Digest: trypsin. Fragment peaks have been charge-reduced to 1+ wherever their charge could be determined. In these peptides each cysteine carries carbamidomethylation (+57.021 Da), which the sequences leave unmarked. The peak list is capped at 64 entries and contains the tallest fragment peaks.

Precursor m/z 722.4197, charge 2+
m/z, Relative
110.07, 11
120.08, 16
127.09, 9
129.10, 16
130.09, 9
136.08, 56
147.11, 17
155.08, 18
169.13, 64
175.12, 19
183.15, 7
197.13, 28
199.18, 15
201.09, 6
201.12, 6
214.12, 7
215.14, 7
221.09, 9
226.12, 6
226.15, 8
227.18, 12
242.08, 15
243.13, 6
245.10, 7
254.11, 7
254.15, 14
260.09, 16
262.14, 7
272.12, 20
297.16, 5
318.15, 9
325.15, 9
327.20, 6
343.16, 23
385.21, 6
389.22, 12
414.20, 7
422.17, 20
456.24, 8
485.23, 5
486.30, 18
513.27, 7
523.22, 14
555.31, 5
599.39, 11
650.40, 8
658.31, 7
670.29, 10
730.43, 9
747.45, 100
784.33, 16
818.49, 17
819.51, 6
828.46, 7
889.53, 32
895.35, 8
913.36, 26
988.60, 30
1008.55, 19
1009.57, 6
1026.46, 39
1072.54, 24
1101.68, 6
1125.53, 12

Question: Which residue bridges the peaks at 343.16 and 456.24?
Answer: The spacing of 113.08 matches leucine or isoleucine (L/I), whose residue mass is 113.08.

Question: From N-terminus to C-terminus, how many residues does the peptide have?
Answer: It has 15 residues.

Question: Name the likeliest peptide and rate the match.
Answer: EAAAIVAAPPPPALR (confidence 99%)

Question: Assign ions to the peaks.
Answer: y1 = 175.12, y6 = 650.40, y7 = 747.45, y8 = 818.49, y9 = 889.53, y10 = 988.60, y11 = 1101.68, b2 = 201.09, b3 = 272.12, b4 = 343.16, b5 = 456.24, b6 = 555.31, y7-NH3 = 730.43, b3-H2O = 254.11, b4-H2O = 325.15, int(AAA) = 214.12, int(AAAI) = 327.20, int(PPPP) = 389.22

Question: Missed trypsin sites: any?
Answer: No missed sites.

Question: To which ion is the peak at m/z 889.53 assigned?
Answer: mz=889.53; ion=y9; description=the last 9 residues (AAPPPPALR), charge 1+

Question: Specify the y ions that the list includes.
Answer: y1, y6, y7, y8, y9, y10 and y11.

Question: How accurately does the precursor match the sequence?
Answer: The theoretical value, m/z 722.4196, yields a relative error of +0.2 ppm.